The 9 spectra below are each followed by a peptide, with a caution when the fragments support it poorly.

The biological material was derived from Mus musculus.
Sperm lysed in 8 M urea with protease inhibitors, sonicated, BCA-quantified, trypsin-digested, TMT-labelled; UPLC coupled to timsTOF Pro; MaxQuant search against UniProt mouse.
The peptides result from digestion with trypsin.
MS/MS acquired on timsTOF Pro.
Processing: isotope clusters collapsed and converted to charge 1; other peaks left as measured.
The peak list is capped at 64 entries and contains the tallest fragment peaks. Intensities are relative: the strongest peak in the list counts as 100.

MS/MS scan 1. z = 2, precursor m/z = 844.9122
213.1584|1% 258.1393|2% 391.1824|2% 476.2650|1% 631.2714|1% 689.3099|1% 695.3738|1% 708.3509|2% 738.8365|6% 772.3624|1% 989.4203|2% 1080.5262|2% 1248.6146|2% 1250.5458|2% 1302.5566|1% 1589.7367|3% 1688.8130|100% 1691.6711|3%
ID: VLVGANFEEVAFDEK, carrying a sodium ion in place of a proton (+21.982 Da) at an undetermined site
Reliability: 0.40
Peak labels: 213.1584 b2; 258.1393 y2-H2O; 391.1824 y3; 708.3509 y6; 738.8365 y13 2+; 1080.5262 b10; 1302.5566 y11-H2O; 1589.7367 y14; 1688.8130 precursor

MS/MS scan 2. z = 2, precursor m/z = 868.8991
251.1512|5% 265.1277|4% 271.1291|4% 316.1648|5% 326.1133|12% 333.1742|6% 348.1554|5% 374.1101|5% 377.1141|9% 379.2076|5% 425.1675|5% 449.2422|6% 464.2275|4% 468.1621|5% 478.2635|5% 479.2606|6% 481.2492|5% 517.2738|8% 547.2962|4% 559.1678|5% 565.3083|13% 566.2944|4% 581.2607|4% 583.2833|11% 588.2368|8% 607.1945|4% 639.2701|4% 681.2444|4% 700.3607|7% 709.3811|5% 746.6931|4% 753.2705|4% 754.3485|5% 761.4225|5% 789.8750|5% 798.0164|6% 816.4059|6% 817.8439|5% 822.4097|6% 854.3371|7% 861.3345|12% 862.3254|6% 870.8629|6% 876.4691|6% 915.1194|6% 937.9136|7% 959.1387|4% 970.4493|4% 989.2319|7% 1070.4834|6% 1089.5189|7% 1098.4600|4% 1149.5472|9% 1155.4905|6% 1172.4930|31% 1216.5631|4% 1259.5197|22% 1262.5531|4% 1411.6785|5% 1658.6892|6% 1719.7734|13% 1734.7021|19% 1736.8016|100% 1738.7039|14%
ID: LHQVSPVDSGEYVC(triox)R
Reliability: 0.90
Peak labels: 251.1512 b2; 326.1133 y2; 379.2076 b3; 547.2962 b5-H2O; 565.3083 b5; 588.2368 y4; 761.4225 b7; 861.3345 y7; 876.4691 b8; 1149.5472 b11; 1172.4930 y10; 1259.5197 y11; 1411.6785 b13

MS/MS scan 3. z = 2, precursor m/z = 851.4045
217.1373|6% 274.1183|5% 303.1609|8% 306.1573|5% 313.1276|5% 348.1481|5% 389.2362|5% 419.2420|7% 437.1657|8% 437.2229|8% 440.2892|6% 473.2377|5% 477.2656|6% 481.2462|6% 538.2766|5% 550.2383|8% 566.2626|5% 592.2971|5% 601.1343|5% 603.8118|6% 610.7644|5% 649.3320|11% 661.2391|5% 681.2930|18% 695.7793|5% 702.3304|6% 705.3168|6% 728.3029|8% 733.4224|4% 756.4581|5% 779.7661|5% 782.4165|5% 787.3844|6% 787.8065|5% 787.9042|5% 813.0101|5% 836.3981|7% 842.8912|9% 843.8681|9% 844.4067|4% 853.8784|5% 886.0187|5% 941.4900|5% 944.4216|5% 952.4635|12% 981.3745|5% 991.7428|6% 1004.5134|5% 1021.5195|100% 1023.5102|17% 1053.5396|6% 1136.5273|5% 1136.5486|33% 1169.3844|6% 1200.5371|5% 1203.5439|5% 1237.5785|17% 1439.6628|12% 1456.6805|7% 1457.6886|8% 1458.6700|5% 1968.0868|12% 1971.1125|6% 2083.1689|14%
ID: MLGYTDPQFTELMR
Reliability: 0.99
Peak labels: 217.1373 a2; 306.1573 y2; 419.2420 y3; 437.1657 internal-GYTD; 566.2626 b5; 649.3320 y5; 681.2930 b6; 842.8912 precursor-NH3 2+; 1021.5195 y8; 1136.5273 b10-H2O; 1136.5486 y9; 1237.5785 y10; 1439.6628 y12-H2O; 1457.6886 y12

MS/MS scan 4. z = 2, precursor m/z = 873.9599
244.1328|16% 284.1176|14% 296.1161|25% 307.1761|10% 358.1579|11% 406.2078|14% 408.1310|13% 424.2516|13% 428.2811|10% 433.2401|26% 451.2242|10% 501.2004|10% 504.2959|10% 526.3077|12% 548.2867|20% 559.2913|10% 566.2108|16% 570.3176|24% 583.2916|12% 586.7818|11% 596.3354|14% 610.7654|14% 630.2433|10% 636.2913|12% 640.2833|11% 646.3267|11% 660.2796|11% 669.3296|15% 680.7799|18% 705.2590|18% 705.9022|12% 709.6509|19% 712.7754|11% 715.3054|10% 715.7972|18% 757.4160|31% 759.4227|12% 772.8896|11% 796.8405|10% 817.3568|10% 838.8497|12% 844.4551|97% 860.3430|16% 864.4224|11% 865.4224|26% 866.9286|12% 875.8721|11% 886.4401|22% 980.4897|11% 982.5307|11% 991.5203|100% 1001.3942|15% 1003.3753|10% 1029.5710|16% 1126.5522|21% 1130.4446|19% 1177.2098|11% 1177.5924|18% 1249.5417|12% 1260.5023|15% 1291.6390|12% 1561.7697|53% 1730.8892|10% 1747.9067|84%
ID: VGSVLNWFSPVQASQK
Reliability: 0.90
Peak labels: 244.1328 b3; 433.2401 y4; 570.3176 b6; 646.3267 y11 2+; 757.4160 y7; 844.4551 y8; 886.4401 b8-NH3; 991.5203 y9; 1177.5924 y10; 1291.6390 y11

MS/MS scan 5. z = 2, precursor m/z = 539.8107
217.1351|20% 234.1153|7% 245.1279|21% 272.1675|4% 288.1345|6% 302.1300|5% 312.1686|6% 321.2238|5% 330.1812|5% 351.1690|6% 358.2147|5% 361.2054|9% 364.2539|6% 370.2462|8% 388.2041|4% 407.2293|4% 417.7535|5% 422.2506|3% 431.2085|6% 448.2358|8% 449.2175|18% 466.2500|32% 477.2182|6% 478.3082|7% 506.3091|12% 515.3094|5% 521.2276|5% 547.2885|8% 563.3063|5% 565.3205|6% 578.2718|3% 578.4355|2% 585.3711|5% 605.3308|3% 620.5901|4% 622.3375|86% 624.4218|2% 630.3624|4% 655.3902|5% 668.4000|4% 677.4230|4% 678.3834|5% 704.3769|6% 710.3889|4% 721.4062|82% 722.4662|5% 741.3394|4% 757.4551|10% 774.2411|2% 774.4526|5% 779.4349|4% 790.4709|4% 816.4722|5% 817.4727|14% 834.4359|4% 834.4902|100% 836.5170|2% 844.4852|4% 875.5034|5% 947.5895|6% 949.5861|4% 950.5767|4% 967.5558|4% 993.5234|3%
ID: MLLVGVHGPR
Reliability: 0.99
Peak labels: 217.1351 a2; 245.1279 b2; 272.1675 y2; 312.1686 y3-NH3; 358.2147 b3; 361.2054 y7 2+; 417.7535 y8 2+; 448.2358 y4-H2O; 449.2175 y4-NH3; 466.2500 y4; 565.3205 y5; 622.3375 y6; 704.3769 y7-NH3; 721.4062 y7; 817.4727 y8-NH3; 834.4902 y8; 947.5895 y9

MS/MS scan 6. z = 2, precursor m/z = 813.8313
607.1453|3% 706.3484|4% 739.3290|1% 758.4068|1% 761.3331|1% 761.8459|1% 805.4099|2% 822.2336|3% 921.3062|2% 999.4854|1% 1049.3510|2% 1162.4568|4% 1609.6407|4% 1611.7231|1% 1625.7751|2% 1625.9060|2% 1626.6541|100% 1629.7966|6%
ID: M(ox)D(-h2o)C(cam)SDSQVQLSC(cam)AK
Reliability: 0.10
Other possibilities: M(ox)DC(cam)S(-h2o)DSQVQLSC(cam)AK, probability 0.10; M(ox)DC(cam)SD(-h2o)SQVQLSC(cam)AK, probability 0.10; M(ox)DC(cam)SDS(-h2o)QVQLSC(cam)AK, probability 0.05
Peak labels (top candidate): 607.1453 b5; 706.3484 y6; 805.4099 y7; 822.2336 b7; 921.3062 b8; 1049.3510 b9; 1162.4568 b10; 1626.6541 precursor

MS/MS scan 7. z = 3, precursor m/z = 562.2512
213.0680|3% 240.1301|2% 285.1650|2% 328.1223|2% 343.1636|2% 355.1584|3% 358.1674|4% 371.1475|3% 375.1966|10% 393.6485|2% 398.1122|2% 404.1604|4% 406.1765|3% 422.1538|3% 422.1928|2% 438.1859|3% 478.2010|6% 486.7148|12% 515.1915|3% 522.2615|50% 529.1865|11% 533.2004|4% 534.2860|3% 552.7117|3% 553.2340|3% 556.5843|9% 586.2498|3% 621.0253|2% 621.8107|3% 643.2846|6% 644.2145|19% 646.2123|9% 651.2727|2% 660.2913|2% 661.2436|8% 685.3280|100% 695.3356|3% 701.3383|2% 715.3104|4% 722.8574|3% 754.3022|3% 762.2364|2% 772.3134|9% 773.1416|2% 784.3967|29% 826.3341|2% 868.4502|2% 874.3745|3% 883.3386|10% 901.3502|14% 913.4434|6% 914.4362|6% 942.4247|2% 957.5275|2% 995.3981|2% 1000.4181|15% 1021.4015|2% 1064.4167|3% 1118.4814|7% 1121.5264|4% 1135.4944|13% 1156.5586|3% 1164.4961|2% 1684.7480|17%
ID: C(pyrocam)PKC(cam)DKEVYFAER
Reliability: 0.75
Peak labels: 213.0680 a2; 343.1636 y5 2+; 358.1674 y3-NH3; 375.1966 y3; 404.1604 internal-KC(cam)D; 522.2615 y4; 529.1865 b4; 533.2004 internal-C(cam)DKE; 644.2145 b5; 685.3280 y5; 754.3022 b6-H2O; 772.3134 b6; 784.3967 y6; 883.3386 b7-H2O; 901.3502 b7; 913.4434 y7; 1000.4181 b8; 1156.5586 y9; 1684.7480 precursor

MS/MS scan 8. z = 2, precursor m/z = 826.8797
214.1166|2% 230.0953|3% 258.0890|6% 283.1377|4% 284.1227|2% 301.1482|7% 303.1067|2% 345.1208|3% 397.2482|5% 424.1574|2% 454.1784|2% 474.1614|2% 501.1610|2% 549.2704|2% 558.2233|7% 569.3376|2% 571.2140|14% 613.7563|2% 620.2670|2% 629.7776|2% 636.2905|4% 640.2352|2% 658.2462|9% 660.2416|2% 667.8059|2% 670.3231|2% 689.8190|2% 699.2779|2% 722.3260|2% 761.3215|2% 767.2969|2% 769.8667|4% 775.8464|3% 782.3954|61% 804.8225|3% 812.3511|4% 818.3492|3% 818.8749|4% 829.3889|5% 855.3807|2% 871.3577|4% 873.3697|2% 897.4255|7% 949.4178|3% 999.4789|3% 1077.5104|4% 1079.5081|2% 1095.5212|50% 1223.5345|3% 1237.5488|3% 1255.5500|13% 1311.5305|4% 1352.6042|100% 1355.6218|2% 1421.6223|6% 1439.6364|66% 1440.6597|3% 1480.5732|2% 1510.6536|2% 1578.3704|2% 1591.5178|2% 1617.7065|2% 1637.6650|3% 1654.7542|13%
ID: NVSPC(cam)PTDPC(cam)QLHK
Reliability: 0.99
Peak labels: 214.1166 b2; 230.0953 internal-PC(cam)-CO; 258.0890 internal-PC(cam); 283.1377 b3-H2O; 284.1227 b3-NH3; 301.1482 b3; 345.1208 internal-SPC(cam); 397.2482 y3; 474.1614 internal-C(cam)PTD; 558.2233 b5; 571.2140 internal-PC(cam)PTD; 636.2905 internal-PC(cam)QLH; 667.8059 y11-H2O 2+; 699.2779 internal-PTDPC(cam)Q; 769.8667 y13 2+; 782.3954 y6; 871.3577 b8; 897.4255 y7; 1077.5104 y9-H2O; 1095.5212 y9; 1237.5488 y10-H2O; 1255.5500 y10; 1352.6042 y11; 1421.6223 y12-H2O; 1439.6364 y12

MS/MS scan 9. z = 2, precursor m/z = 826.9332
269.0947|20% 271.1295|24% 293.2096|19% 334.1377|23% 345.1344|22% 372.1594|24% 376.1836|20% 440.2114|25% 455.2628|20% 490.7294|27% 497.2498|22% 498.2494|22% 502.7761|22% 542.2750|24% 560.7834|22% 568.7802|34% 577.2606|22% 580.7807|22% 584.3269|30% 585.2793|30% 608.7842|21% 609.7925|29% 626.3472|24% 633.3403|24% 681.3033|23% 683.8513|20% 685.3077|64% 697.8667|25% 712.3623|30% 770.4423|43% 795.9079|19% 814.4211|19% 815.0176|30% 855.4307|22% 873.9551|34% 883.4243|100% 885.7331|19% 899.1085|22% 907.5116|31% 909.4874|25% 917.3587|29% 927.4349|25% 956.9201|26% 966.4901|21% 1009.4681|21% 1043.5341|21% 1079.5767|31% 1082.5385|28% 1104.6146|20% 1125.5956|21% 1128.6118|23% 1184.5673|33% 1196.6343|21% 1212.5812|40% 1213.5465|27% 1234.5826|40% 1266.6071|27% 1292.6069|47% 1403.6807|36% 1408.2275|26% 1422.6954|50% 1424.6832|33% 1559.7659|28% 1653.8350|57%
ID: GVNWAAFHPTMPLIV
Reliability: 0.55
Peak labels: 770.4423 y7; 883.4243 b8; 907.5116 y8; 1125.5956 y10; 1184.5673 a11; 1196.6343 y11; 1212.5812 b11; 1292.6069 b12-NH3; 1422.6954 b13